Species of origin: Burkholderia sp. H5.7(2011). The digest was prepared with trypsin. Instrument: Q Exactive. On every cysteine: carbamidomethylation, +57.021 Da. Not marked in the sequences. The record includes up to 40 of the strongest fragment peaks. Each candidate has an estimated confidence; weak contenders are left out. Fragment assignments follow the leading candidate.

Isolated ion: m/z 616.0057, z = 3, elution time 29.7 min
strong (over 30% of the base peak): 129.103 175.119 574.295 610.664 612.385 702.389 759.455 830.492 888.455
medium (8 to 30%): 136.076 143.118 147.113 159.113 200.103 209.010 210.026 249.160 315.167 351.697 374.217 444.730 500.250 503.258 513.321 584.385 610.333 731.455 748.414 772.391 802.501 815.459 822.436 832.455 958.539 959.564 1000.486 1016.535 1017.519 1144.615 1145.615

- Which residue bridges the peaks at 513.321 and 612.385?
  The gap is 99.064, which matches valine (V), residue mass 99.068.

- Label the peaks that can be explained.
  a2 159.113 | y1 175.119 | internal-AQ 200.103 | internal-GEK 315.167 | y6^2+ 351.697 | y3 374.217 | y8^2+ 444.730 | y9-NH3^2+ 500.250 | y4 503.258 | b5 513.321 | y5 574.295 | a6 584.385 | precursor-NH3^3+ 610.333 | precursor-NH3^3+ 13C 610.664 | b6 612.385 | y6 702.389 | a7 731.455 | b7 759.455 | a8 802.501 | b8 830.492 | y8 888.455 | b9 958.539 | b11 1144.615

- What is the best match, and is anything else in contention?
  SVRVAVFAQGEKAEQAR
Confidence: 99%

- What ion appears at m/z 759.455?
  That peak, m/z 759.455, is b7: the first 7 residues (SVRVAVF), charge 1+.

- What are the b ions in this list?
  b5, b6, b7, b8, b9 and b11.